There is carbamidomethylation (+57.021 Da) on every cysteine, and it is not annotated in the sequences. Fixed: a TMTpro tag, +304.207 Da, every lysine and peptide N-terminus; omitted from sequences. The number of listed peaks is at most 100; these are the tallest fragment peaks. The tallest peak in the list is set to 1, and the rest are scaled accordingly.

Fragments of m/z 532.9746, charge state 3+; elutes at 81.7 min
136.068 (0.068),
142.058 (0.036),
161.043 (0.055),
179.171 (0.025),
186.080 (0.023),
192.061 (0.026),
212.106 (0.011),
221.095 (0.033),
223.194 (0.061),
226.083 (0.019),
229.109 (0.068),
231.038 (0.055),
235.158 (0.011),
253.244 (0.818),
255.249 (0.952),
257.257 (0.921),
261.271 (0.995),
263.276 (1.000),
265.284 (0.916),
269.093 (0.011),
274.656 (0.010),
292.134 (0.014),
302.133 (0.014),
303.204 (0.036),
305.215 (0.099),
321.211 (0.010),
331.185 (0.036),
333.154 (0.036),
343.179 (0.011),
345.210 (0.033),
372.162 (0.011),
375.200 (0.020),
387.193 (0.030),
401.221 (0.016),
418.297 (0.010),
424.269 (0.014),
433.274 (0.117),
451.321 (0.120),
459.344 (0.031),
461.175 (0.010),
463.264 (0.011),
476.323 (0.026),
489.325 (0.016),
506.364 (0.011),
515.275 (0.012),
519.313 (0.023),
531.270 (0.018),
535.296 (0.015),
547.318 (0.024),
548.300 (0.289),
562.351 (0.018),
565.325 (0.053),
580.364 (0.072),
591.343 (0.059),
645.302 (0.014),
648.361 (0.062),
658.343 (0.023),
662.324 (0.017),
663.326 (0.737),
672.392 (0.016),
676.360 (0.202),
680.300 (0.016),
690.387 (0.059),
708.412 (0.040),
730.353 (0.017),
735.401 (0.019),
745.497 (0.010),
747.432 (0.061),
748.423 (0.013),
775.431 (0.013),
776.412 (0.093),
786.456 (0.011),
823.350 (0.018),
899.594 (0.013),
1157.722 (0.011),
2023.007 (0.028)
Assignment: QDDIIQEK (prob. 99%)
Modified residues: only the fixed ones
Formula: C57[13C]14H119N13[15N]4O23
Calculated monoisotopic mass: 1595.9016 Da
Error: +0.2 ppm
Share of listed intensity explained: 18%
Backbone bonds with an ion: 6 of 7
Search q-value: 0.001
Neutral mass: 1595.902 Da
Residues the ladder does not order: I5-Q6
Peak labels:
- b3, 663.326
- b2, 548.300
- y1, 451.321
- b1, 433.274
- intact tag, 305.215
- b4, 776.412
- y2, 580.364
- y2-H2O, 562.351
- b2-NH3, 531.270

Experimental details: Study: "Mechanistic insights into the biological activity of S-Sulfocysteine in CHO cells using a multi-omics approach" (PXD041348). Organism(s): Cricetulus griseus. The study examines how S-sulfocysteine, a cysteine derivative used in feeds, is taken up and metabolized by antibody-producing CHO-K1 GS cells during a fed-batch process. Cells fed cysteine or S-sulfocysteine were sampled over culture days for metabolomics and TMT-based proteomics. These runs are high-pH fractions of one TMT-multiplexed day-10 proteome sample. Sample conditions: run type: fraction series; strain: CHO-K1 GS; material: cells; extract: tryptic peptides, high pH reversed-phase fraction; fraction: fraction 1. The protease here was trypsin. The spectra were recorded on timsTOF Pro.